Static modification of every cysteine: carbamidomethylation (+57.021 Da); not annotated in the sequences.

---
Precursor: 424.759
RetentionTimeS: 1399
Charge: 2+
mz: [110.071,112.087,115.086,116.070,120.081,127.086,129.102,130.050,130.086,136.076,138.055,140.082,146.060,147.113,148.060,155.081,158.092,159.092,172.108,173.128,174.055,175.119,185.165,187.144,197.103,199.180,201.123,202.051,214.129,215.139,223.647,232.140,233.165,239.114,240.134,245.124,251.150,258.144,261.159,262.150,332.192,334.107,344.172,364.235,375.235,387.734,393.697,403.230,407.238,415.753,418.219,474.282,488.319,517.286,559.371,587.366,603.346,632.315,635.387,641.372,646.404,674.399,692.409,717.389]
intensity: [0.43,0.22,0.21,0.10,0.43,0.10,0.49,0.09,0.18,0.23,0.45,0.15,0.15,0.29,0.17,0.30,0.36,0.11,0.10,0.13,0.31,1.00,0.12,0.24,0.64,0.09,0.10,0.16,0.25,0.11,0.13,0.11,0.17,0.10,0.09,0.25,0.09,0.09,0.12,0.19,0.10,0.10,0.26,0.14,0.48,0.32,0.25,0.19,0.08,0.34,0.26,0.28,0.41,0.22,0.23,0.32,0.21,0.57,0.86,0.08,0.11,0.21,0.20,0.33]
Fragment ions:
* 175.119 = y(1)+ +R
* 262.150 = y(2)+ +S
* 375.235 = y(3)+ +I
* 488.319 = y(4)+ +I
* 635.387 = y(5)+ +F
* 214.129 = b(2)+ +GR
* 474.282 = b(4)+ +FI
* 587.366 = b(5)+ +I
* 674.399 = b(6)+ +S
* 158.092 = y(1)-NH3+
* 245.124 = y(2)-NH3+
* 387.734 = y(6)-NH3++
* 197.103 = b(2)-NH3+
* 344.172 = b(3)-NH3+
* 559.371 = a(5)+
* 646.404 = a(6)+
* 415.753 = prec-H2O++
* 173.128 = IS-CO internal
* 201.123 = IS internal
* 233.165 = FI-CO internal
* 261.159 = FI internal
* 112.087 = imm(R-NH3)
* 120.081 = imm(F)
Sequence: GRFIISR
Assignment confidence: secure, 98%
Mods: none; Calculated mass: 847.5028 Da; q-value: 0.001; Protein match: Probable non-functional immunoglobulin heavy variable 3-35 (IGHV3-35, A0A0C4DH35); Neutral mass: 847.503 Da; Residues the ladder does not order: G1-R2

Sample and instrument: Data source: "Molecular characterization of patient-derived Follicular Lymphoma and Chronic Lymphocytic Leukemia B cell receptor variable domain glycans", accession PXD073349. The sample comes from Homo sapiens. Experimental condition: material: B cell receptor immunoglobulin (gel band); isotype: IgM. Proteolysis was carried out with trypsin. Mass spectrometer used: Orbitrap Exploris 480.